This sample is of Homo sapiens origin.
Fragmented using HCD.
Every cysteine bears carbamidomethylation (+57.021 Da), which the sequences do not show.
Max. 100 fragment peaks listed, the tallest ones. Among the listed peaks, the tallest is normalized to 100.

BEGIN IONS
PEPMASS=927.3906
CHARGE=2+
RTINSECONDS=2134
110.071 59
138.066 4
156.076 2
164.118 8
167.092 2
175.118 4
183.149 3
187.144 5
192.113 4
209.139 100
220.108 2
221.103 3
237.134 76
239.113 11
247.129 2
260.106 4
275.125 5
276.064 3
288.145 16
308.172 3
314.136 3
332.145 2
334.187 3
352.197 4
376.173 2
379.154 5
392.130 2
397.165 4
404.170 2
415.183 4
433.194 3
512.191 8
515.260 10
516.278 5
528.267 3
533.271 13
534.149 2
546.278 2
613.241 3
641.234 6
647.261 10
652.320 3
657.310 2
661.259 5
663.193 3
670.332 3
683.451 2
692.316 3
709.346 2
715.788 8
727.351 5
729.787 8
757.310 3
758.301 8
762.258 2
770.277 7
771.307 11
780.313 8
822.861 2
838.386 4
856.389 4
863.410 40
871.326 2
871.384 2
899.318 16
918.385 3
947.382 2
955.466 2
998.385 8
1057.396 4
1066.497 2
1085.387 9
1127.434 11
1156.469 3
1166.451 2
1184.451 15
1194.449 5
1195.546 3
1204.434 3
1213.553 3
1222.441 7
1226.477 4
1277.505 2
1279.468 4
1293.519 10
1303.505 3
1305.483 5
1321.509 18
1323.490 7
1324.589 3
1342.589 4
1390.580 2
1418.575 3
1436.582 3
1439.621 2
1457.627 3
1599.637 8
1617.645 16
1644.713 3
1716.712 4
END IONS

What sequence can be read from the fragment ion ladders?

The precursor is at m/z 927.3906, its charge is 2+, and its neutral mass is 1852.767 Da.

From a start of water plus a proton (19.018), the y ions read from the C-terminal end:
y ion 533.271: +514.253 = an unassigned stretch
y ion 670.332: +137.061 = H
y ion 727.351: +57.019 = G
y ion 856.389: +129.038 = E
y ion 955.466: +99.077 = V
y ion 1213.553: +258.087 = perhaps E + E
y ion 1342.589: +129.036 = E
y ion 1457.627: +115.038 = D
y ion 1617.645: +160.018 = C(+57.02)
y ion 1716.712: +99.067 = V
Gap between the last y ion and the whole peptide (MH+): 137.06 = H

The b series is read from the N-terminus and starts from a proton (1.007):
b2 237.134: +236.127 = a gap, perhaps H + V
b3 397.165: +160.031 = C(+57.02)
b4 512.191: +115.026 = D
b5 641.234: +129.043 = E
b6 770.277: +129.043 = E
b7 899.318: +129.041 = E
b8 998.385: +99.067 = V
b9 1127.434: +129.049 = E
b10 1184.451: +57.017 = G
b11 1321.509: +137.058 = H
Step from the last b ion to MH+ less water: 514.25 = an unassigned stretch

Combined: HVCDEEEVEGH[514.253 Da]. These steps give only the mass of each gap.

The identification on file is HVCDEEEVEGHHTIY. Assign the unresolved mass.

514.253 Da is HTIY, whose residues add up to 514.254.
The whole peptide comes to 1852.769 Da, against 1852.767 measured.

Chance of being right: 0.99
Explained peaks: y4 = 533.271, y5 = 670.332, y6 = 727.351, y7 = 856.389, y8 = 955.466, y10 = 1213.553, y11 = 1342.589, y12 = 1457.627, y13 = 1617.645, y14 = 1716.712, b2 = 237.134, b3 = 397.165, b4 = 512.191, b5 = 641.234, b6 = 770.277, b7 = 899.318, b8 = 998.385, b9 = 1127.434, b10 = 1184.451, b11 = 1321.509, b11++ = 661.259, b12++ = 729.787, b13++ = 780.313, y4-H2O = 515.260, y5-H2O = 652.320, y6-H2O = 709.346, y7-H2O = 838.386, y9-H2O = 1066.497, y10-H2O = 1195.546, y11-H2O = 1324.589, y13-H2O = 1599.637, b3-H2O = 379.154, b10-H2O = 1166.451, b11-H2O = 1303.505, b13-H2O++ = 771.307, a2 = 209.139, a5 = 613.241, a7 = 871.326, a11 = 1293.519, precursor-H2O++ = 918.385, HT-H2O internal = 221.103, HT internal = 239.113, HH-CO internal = 247.129, VC internal = 260.106, HH internal = 275.125, CD internal = 276.064, GHH internal = 332.145, HTI-H2O internal = 334.187, HTI internal = 352.197, HHT internal = 376.173, EVEG internal = 415.183, GHHT internal = 433.194, CDEE internal = 534.149, Imm-H = 110.071